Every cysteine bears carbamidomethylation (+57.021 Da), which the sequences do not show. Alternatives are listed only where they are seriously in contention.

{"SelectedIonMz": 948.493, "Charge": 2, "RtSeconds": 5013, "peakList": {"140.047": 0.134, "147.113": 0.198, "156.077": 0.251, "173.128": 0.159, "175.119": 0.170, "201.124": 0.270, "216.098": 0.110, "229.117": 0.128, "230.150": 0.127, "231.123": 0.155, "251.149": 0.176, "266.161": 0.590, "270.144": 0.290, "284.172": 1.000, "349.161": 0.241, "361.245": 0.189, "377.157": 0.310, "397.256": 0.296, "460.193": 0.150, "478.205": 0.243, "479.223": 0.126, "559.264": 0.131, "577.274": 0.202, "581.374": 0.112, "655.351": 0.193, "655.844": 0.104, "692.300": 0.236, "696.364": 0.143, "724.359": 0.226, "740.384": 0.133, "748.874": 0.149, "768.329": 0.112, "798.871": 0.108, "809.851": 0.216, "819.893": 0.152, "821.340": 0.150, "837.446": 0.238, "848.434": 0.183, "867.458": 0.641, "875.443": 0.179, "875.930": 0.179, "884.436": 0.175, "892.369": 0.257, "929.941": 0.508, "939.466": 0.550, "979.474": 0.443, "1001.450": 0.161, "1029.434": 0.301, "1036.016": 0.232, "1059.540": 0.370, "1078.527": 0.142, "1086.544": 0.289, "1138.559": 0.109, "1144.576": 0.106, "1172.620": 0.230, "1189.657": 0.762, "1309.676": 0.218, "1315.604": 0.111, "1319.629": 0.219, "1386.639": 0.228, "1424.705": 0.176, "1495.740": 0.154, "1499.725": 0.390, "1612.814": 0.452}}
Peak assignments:
147.113	y(1) +K
284.172	y(2) +H
397.256	y(3) +I
581.374	y(5) +AL
1059.540	y(9)
1172.620	y(10) +L
1309.676	y(11) +H
655.351	y(11)(2+)
1424.705	y(12) +D
1495.740	y(13) +A
848.434	y(15)(2+) +SI
201.124	b(2) +VT
724.359	b(7)
837.446	b(8) +L
1315.604	b(12)
1386.639	b(13) +A
1499.725	b(14) +L
1612.814	b(15) +I
875.443	b(16)(2+) +H
266.161	y(2)-H2O
270.144	b(3)-H2O
173.128	a(2)
696.364	a(7)
Interpretation: VTSIADHLNCGFALIHK (99%)
PTMs: only the fixed ones
Elemental formula: C84H134N24O24S
Backbone bonds with an ion: 11 of 16
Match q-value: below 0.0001
Protein's organism: Nematostella vectensis
Neutral mass: 1894.971 Da

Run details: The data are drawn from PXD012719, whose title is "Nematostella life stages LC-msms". The sample was taken from Nematostella vectensis. The study compares proteomes, especially toxin abundances, across life stages of the sea anemone Nematostella vectensis. Unfertilized eggs (4 replicates) were re-run separately from other stages to avoid carry-over of abundant adult toxins, and one adult female sample was re-run for comparability with the earlier dataset. Enzyme used for proteolysis: trypsin. Note that the data were acquired on Q Exactive with HCD fragmentation.